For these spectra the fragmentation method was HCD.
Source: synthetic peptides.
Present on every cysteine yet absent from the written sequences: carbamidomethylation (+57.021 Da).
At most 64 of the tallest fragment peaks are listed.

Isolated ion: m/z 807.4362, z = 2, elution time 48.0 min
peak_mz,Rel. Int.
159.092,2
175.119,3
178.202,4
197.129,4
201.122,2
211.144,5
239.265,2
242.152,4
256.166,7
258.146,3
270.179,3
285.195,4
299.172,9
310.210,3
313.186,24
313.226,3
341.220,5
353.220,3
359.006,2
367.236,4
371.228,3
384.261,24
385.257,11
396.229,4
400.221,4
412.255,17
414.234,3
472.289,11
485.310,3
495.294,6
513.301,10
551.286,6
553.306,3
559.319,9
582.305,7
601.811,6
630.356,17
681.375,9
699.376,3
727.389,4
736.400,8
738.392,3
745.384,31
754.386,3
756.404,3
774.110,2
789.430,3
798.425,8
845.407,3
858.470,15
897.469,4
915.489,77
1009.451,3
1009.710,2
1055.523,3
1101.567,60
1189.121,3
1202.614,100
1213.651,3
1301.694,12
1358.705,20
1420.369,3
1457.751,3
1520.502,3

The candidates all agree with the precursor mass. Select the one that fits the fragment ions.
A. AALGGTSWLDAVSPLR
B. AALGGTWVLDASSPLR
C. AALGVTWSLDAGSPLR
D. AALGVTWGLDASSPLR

The peptide is AALGVTWGLDASSPLR (D). b and y ions matched in the spectrum: 8 for A, 13 for B, 16 for C and 21 for D.

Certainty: very strong, 99%
Fragment assignments:
imm. W: 159.092
y1: 175.119
internal-VT: 201.122
internal-PL: 211.144
internal-ALG: 242.152
b3: 256.166
internal-GVT: 258.146
internal-LGV: 270.179
b4: 313.186
internal-ALGV: 341.220
internal-LGVT: 371.228
a5: 384.261
y3: 385.257
b5: 412.255
y4: 472.289
a6: 485.310
b6-H2O: 495.294
b6: 513.301
y10^2: 551.286
y5: 559.319
y11^2: 601.811
y6: 630.356
b7-H2O: 681.375
b7: 699.376
y14-H2O^2: 727.389
y14^2: 736.400
b8-H2O: 738.392
y7: 745.384
b8: 756.404
parent-H2O^2: 798.425
y8: 858.470
y9: 915.489
y10: 1101.567
y11: 1202.614
y12: 1301.694
y13: 1358.705